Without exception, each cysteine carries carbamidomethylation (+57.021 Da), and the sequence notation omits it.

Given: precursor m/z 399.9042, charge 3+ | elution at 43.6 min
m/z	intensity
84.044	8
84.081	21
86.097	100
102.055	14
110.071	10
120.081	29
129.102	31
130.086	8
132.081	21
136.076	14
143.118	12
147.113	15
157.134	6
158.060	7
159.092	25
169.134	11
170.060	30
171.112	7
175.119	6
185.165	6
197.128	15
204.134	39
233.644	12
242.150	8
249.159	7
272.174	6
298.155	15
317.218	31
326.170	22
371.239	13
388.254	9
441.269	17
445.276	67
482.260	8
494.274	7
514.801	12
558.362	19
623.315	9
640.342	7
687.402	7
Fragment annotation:
y1+: 147.113
y2+: 204.134
y3+: 317.218
y4+: 388.254
y5+: 445.276
y6+: 558.362
y7+: 687.402
b5+: 640.342
y1-H2O+: 129.102
y1-NH3+: 130.086
b2-NH3+: 298.155
b4-NH3+: 494.274
b5-NH3+: 623.315
int(LG-CO): 143.118
int(PV-CO): 169.134
int(LG): 171.112
int(PV): 197.128
int(LGA): 242.150
int(PVE): 326.170
immonium E-H2O: 84.044
immonium K-NH3: 84.081
immonium L/I: 86.097
immonium E: 102.055
immonium W: 159.092
Top candidate: WKPVELGALGK
Estimated probability: 0.99
Modifications: none | Formula: C57H92N14O14 | Calculated mass: 1196.6917 Da | Precursor mass error: -0.8 ppm | Backbone bonds with an ion: 7 of 10 | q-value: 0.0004 | Species: Sordaria macrospora | Measured neutral mass: 1196.691 Da | Stretches of unproven order: W1-V4

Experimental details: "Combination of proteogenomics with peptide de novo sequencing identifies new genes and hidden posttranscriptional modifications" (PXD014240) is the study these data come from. The biological material was derived from Sordaria macrospora. Protein cleavage by trypsin.